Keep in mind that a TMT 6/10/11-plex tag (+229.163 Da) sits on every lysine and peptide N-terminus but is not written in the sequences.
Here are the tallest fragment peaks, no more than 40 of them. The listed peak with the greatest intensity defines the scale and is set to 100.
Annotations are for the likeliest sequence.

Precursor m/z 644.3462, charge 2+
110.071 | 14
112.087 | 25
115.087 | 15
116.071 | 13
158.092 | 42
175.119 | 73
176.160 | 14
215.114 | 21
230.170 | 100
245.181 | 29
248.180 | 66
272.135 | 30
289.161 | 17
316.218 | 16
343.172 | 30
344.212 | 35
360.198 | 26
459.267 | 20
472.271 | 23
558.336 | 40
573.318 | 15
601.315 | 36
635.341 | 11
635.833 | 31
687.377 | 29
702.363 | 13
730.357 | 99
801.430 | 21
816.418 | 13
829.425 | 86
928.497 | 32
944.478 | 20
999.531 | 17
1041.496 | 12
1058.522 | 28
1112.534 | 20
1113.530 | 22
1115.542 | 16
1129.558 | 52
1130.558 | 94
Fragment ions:
* 175.119 = y1 +R
* 289.161 = y3 +GG
* 360.198 = y4 +A
* 459.267 = y5 +V
* 558.336 = y6 +V
* 687.377 = y7 +E
* 816.418 = y8 +E
* 944.478 = y9 +Q
* 344.212 = b1 +N
* 472.271 = b2 +Q
* 601.315 = b3 +E
* 730.357 = b4 +E
* 829.425 = b5 +V
* 928.497 = b6 +V
* 999.531 = b7 +A
* 158.092 = y1-NH3
* 215.114 = y2-NH3
* 272.135 = y3-NH3
* 343.172 = y4-NH3
* 316.218 = a1
* 573.318 = a3
* 702.363 = a4
* 801.430 = a5
* 635.341 = precursor-H2O 2+
* 635.833 = precursor-NH3 2+
* 112.087 = Imm-R-NH3
* 230.170 = intact tag
Rank 1: NQEEVVAGGR (almost certain)
Molecular formula: C50[13C]4H91N16[15N]O19
Theoretical neutral mass: 1286.6782 Da
Error: -0.2 ppm
Cleavages seen: 8 of 9
Protein: Obscurin (OBSCN, A0A9L0SKN7)
Measured neutral mass: 1286.678 Da

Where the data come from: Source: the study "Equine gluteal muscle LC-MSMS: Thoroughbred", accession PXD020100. The sample was obtained from Equus caballus. The sample: strain: Thoroughbred; material: gluteus medius muscle; mixed groups: 5 RER-susceptible and 5 control horses in one TMT11 multiplex. Cleaved with trypsin. Mass spectrometer: Q Exactive HF.